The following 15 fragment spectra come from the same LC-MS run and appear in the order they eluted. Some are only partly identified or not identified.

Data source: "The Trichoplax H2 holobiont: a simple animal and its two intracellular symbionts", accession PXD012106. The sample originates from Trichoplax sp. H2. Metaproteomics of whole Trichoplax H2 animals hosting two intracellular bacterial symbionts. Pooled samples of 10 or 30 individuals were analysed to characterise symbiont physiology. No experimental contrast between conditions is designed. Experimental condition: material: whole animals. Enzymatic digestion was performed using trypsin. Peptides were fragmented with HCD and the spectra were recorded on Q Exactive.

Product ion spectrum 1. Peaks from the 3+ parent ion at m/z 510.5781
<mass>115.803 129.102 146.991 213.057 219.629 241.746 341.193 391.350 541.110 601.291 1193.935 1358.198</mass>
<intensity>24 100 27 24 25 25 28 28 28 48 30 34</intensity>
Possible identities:
1. SKENAAISSADDHGK (60%)
Observed mass: 1528.712 Da
Matched peaks:
m/z 129.102: y1-18
m/z 341.193: y3
m/z 601.291: b6

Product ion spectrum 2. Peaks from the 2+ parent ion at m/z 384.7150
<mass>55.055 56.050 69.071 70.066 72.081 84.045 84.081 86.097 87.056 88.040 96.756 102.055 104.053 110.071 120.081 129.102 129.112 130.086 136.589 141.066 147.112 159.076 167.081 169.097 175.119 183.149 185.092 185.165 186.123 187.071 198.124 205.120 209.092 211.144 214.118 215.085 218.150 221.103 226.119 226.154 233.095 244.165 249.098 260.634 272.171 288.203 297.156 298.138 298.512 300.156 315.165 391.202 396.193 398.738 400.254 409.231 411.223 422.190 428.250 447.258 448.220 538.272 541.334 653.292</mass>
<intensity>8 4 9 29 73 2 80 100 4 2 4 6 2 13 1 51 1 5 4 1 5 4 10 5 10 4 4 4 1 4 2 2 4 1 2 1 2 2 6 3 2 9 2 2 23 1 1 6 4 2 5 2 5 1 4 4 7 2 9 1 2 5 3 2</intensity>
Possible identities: not identified
Observed mass: 767.415 Da

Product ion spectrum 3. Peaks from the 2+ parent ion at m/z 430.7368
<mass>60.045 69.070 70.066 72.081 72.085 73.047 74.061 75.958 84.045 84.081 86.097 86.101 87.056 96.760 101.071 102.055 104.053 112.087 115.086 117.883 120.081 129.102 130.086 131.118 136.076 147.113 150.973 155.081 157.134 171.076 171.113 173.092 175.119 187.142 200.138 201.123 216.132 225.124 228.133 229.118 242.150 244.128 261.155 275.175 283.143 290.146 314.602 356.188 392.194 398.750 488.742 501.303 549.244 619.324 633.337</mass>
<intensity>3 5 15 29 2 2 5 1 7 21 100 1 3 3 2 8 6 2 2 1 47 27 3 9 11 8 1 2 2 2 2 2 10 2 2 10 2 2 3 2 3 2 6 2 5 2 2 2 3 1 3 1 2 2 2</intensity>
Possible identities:
1. IQNIMNK (50%)
Observed mass: 859.459 Da
Matched peaks:
m/z 84.045: Q-17 immonium
m/z 84.081: K-17 immonium
m/z 86.097: L/I immonium
m/z 87.056: N immonium
m/z 101.071: Q immonium
m/z 104.053: M immonium
m/z 129.102: y1-18
m/z 130.086: y1-17
m/z 147.113: y1
m/z 225.124: b2-17
m/z 242.150: b2
m/z 244.128: y2-17
m/z 261.155: y2
m/z 356.188: b3
m/z 392.194: y3
m/z 619.324: y5

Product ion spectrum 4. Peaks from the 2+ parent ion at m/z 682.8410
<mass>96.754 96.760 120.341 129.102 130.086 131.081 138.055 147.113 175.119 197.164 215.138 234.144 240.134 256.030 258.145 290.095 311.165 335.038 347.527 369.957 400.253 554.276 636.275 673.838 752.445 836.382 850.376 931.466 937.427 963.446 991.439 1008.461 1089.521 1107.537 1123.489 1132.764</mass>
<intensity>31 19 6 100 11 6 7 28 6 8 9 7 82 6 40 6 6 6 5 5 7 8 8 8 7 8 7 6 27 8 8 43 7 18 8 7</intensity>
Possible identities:
1. KIC(cam)IDVNQC(cam)SK (90%)
Protein: EGF-like domain-containing protein (TRIADDRAFT_61434, B3SAZ3) | Observed mass: 1363.667 Da
Matched peaks:
m/z 129.102: y1-18
m/z 130.086: y1-17
m/z 147.113: y1
m/z 234.144: y2
m/z 636.275: y5
m/z 673.838: prec-18^2+
m/z 850.376: y7
m/z 963.446: y8
m/z 1123.489: y9

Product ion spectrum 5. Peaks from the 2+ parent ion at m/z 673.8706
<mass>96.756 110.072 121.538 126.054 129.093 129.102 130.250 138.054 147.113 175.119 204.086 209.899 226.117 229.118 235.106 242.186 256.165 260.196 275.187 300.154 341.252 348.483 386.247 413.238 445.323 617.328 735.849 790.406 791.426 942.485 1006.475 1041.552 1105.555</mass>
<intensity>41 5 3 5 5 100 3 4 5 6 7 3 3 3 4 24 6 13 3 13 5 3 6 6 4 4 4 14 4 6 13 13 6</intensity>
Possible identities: not identified
Observed mass: 1345.727 Da

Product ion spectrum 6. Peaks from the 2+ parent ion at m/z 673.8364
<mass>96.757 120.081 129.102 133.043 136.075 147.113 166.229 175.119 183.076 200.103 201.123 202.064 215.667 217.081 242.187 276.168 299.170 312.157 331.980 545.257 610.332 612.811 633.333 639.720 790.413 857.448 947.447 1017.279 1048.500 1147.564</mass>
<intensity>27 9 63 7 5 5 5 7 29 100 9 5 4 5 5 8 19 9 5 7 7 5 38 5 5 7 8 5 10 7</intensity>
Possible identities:
1. AQVTAQDPNFQK (90%)
Protein: Transformation/transcription domain-associated protein (TRIADDRAFT_23101, B3RQK5) | Observed mass: 1345.658 Da
Matched peaks:
m/z 120.081: F immonium
m/z 129.102: y1-18
m/z 147.113: y1
m/z 183.076: b2-17
m/z 200.103: b2
m/z 201.123: int(VT)
m/z 299.170: b3
m/z 633.333: y5
m/z 947.447: y8
m/z 1048.500: y9
m/z 1147.564: y10

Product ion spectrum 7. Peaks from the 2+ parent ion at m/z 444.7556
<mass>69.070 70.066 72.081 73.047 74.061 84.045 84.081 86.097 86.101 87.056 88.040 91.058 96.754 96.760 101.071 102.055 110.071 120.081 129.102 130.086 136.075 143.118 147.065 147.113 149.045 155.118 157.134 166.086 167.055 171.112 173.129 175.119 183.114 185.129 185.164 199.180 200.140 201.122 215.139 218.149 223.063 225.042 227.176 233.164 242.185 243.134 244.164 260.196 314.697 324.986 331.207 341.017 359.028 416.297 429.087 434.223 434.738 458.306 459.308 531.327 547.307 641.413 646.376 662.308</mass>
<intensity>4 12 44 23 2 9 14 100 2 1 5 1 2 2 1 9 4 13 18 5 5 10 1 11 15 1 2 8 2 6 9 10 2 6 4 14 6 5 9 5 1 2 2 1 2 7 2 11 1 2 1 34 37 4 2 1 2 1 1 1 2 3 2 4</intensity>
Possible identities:
1. LEVITDAK (75%)
Observed mass: 887.497 Da
Matched peaks:
m/z 72.081: V immonium
m/z 74.061: T immonium
m/z 84.045: E-18 immonium
m/z 84.081: K-17 immonium
m/z 86.097: L/I immonium
m/z 88.040: D immonium
m/z 102.055: E immonium
m/z 129.102: y1-18
m/z 130.086: y1-17
m/z 147.113: y1
m/z 200.140: y2-18
m/z 201.122: y2-17
m/z 215.139: a2
m/z 218.149: y2
m/z 243.134: b2
m/z 434.223: y4
m/z 547.307: y5
m/z 646.376: y6

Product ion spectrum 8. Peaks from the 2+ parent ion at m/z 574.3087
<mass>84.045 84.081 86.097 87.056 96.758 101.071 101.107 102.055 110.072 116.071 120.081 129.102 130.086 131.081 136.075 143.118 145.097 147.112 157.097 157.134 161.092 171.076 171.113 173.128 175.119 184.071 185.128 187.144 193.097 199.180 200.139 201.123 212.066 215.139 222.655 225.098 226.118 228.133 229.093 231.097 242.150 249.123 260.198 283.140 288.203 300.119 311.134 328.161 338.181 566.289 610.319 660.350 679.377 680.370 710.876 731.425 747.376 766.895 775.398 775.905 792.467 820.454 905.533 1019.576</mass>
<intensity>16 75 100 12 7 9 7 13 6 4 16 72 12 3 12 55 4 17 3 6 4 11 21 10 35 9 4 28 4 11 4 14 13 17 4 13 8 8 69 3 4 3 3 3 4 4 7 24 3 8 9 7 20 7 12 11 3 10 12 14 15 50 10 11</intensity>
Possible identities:
1. NNVPITFSQK (55%)
Observed mass: 1146.603 Da
Matched peaks:
m/z 84.045: Q-17 immonium
m/z 84.081: K-17 immonium
m/z 86.097: L/I immonium
m/z 87.056: a1
m/z 101.071: Q immonium
m/z 101.107: K immonium
m/z 120.081: F immonium
m/z 129.102: y1-18
m/z 130.086: y1-17
m/z 147.112: y1
m/z 212.066: b2-17
m/z 229.093: b2
m/z 311.134: b3-17
m/z 328.161: b3
m/z 610.319: y5
m/z 820.454: y7

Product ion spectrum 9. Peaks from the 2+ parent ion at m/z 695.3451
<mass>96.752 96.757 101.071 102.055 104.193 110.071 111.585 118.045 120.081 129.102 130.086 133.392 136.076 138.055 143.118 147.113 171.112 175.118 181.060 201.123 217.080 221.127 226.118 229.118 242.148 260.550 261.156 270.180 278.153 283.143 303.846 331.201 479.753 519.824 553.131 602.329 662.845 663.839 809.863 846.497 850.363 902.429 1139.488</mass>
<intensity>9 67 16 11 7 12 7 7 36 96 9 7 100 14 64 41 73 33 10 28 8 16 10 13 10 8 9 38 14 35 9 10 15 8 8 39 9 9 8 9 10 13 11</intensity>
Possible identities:
1. AVVAM(ox)ANDPNIMK (85%)
Protein: Dehydrogenase/reductase SDR family member 1 (TRIADDRAFT_23710, B3RV93) | Observed mass: 1388.676 Da
Matched peaks:
m/z 129.102: y1-18
m/z 130.086: y1-17
m/z 143.118: a2
m/z 147.113: y1
m/z 171.112: b2
m/z 270.180: b3
m/z 278.153: y2
m/z 602.329: y5
m/z 902.429: y8

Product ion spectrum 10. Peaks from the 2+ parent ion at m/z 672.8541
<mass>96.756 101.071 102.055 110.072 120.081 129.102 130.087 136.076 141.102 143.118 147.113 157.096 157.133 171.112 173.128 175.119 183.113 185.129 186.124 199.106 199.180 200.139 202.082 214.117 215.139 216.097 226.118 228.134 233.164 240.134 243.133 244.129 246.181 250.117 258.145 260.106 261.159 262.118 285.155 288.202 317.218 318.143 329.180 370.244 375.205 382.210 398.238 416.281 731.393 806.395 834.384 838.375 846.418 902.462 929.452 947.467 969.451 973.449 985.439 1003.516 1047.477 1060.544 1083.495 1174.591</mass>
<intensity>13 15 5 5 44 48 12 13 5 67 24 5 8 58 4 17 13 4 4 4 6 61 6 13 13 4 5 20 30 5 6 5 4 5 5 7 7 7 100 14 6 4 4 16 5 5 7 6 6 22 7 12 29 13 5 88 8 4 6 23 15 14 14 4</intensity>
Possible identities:
1. GVQILSNEEVEK (85%)
Protein: CARD domain-containing protein (TRIADDRAFT_62524, B3SE17) | Observed mass: 1343.694 Da
Matched peaks:
m/z 101.071: Q immonium
m/z 102.055: E immonium
m/z 129.102: a2
m/z 130.087: y1-17
m/z 147.113: y1
m/z 157.096: b2
m/z 258.145: y2-18
m/z 285.155: b3
m/z 370.244: a4
m/z 398.238: b4
m/z 834.384: y7
m/z 929.452: y8-18
m/z 947.467: y8
m/z 1060.544: y9

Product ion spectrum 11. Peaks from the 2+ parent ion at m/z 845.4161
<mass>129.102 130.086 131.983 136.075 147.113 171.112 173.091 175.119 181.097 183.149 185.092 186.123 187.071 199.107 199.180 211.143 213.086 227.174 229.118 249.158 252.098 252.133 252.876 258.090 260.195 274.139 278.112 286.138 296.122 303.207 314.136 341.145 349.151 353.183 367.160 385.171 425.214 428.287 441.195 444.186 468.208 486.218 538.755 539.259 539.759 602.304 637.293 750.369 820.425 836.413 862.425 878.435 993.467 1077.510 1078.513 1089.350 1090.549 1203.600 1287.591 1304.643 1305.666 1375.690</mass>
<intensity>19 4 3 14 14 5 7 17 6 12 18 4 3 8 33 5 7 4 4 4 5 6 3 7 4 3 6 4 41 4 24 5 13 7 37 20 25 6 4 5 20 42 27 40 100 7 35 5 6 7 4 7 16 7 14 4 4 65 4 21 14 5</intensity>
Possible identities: no peptide assigned
Observed mass: 1688.818 Da

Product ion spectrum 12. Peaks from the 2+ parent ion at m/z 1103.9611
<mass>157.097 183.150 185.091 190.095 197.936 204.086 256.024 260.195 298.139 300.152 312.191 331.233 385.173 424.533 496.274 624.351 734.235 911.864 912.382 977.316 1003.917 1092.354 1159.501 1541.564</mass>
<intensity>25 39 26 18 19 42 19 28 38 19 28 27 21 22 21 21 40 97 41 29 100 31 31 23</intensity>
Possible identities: none found
Observed mass: 2205.908 Da

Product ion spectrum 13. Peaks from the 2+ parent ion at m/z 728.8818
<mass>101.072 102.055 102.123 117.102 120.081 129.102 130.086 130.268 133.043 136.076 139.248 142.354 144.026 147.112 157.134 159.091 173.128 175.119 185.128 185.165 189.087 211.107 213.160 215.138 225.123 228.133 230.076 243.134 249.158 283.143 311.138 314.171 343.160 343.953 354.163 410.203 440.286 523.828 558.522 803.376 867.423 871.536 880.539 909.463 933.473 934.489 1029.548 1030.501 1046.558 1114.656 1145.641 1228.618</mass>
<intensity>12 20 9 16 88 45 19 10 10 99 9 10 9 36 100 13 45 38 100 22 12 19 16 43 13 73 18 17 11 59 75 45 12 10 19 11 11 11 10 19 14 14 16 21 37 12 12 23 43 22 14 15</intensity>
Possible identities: no peptide assigned
Observed mass: 1455.749 Da

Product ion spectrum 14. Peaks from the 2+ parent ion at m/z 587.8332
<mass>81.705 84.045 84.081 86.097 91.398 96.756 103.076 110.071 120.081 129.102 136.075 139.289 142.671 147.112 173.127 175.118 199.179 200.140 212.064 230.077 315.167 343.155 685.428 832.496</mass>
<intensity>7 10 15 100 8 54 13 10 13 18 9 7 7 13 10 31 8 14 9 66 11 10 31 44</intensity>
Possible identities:
1. DNIFINLLGR (75%)
Observed mass: 1173.652 Da
Matched peaks:
m/z 86.097: L/I immonium
m/z 120.081: F immonium
m/z 175.118: y1
m/z 212.064: b2-18
m/z 230.077: b2
m/z 315.167: a3
m/z 343.155: b3
m/z 685.428: y6
m/z 832.496: y7

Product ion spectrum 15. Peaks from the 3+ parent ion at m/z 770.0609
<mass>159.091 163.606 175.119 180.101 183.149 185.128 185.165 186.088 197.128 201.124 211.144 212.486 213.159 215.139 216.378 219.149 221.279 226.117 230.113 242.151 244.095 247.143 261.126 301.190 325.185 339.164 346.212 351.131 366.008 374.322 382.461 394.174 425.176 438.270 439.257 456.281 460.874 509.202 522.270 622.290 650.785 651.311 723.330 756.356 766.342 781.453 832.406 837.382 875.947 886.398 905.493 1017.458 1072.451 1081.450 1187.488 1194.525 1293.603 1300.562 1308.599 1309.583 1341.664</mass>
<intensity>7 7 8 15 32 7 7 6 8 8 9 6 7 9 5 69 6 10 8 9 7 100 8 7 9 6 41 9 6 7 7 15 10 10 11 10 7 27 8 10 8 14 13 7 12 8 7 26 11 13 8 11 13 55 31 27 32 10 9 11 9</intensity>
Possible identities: no confident match
Observed mass: 2307.161 Da